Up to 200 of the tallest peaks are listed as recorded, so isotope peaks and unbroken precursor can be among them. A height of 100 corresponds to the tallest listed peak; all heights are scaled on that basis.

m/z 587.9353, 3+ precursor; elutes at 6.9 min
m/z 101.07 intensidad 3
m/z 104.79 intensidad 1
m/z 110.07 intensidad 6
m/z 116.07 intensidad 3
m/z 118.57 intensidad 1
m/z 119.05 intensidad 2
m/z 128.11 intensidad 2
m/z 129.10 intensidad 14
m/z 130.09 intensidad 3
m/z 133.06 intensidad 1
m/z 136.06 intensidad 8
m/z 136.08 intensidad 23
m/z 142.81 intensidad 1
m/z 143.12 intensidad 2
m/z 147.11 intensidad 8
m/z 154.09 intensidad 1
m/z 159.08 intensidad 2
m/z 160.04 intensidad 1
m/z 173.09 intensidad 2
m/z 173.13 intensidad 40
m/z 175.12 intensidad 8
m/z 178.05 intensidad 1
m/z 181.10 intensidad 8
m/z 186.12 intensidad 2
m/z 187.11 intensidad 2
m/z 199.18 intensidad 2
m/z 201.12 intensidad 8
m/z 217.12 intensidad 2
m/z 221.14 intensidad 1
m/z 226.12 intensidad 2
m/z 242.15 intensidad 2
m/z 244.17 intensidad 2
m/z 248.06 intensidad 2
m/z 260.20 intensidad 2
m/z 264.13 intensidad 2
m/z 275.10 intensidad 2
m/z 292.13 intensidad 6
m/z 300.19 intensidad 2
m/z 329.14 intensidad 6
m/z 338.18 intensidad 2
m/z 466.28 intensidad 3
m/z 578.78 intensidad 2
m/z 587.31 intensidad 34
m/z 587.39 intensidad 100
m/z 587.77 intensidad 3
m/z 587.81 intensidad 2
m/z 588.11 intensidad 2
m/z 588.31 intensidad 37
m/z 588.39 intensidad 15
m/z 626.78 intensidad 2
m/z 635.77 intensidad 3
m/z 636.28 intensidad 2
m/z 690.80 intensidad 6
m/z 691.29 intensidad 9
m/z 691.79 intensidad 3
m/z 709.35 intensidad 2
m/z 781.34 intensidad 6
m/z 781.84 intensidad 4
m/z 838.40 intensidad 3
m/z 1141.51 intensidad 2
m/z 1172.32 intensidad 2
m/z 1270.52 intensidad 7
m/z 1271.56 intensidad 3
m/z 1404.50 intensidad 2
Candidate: SIYQEDSTENEYRK (confidence 0.99)
Formula: C74H112N20O30; Error: -0.7 ppm; Share of listed intensity explained: 34%; Backbone bonds with an ion: 7 of 13; Species: Dictyostelium discoideum; Residues the ladder does not order: S1-I2, Y3-Q4, D6-T8, N10-E11, Y12-R13
Peak assignments:
immonium Q: 101.07
y1-H2O: 129.10
y1-NH3: 130.09
immonium Y: 136.08
y1: 147.11
a2: 173.13
b2: 201.12
internal-YQ-CO: 264.13
internal-YQ: 292.13
y3: 466.28
y10-H2O^2: 626.78
y10^2: 635.77
y10^2 isotope: 636.28
y11-H2O^2: 690.80
y11-NH3^2: 691.29
y11-NH3^2 isotope: 691.79
y5: 709.35
y12^2: 781.34
y12^2 isotope: 781.84
y6: 838.40
y9: 1141.51

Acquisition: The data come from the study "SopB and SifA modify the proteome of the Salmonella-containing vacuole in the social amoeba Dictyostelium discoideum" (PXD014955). Organisms in this study: Dictyostelium discoideum and Salmonella enterica subsp. enterica serovar Typhimurium str. 14028S. Experimental condition: fraction: gel slice 2. Digestion of the proteins employed trypsin. How were the spectra acquired? On Q Exactive, using HCD.